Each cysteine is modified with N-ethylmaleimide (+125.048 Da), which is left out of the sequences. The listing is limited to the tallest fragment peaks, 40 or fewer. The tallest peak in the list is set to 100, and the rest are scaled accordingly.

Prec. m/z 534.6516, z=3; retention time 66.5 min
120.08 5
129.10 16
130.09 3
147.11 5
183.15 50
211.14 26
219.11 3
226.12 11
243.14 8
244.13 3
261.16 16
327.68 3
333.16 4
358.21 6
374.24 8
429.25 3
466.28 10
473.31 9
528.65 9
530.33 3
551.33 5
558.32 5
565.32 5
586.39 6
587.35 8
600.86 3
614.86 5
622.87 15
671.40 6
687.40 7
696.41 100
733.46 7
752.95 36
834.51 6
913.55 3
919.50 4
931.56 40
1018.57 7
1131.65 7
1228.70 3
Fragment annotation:
147.11,y1 +K
261.16,y2 +N
374.24,y3 +I
473.31,y4 +V
586.39,y5 +I
733.46,y6 +F
834.51,y7 +T
931.56,y8 +P
466.28,y8++
530.33,y9++ +K
587.35,y10++ +N
622.87,y11++ +A
696.41,y12++ +F
752.95,y13++ +L
211.14,b2 +PL
358.21,b3 +F
429.25,b4 +A
565.32,b10++
1228.70,b11 +V
614.86,b11++
129.10,y1-H2O
130.09,y1-NH3
243.14,y2-H2O
244.13,y2-NH3
913.55,y8-H2O
687.40,y12-H2O++
327.68,b6-NH3++
183.15,a2
528.65,p-H2O+++
219.11,int. FA
333.16,int. FAN
558.32,int. PTFIV
120.08,imm. F
Best hit: PLFANKPTFIVINK (prob. 99%)
Modified residues: none
Share of listed intensity explained: 91%
Backbone bonds with an ion: 13 of 13
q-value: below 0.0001

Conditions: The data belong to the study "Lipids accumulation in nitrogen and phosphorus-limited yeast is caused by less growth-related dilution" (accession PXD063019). The study covers Yarrowia lipolytica and Rhodotorula toruloides. Experimental condition: strain: IFO0880; material: cells; method: label-free data-dependent acquisition, Orbitrap Fusion Lumos. Protease used: trypsin. Ions fragmented via HCD.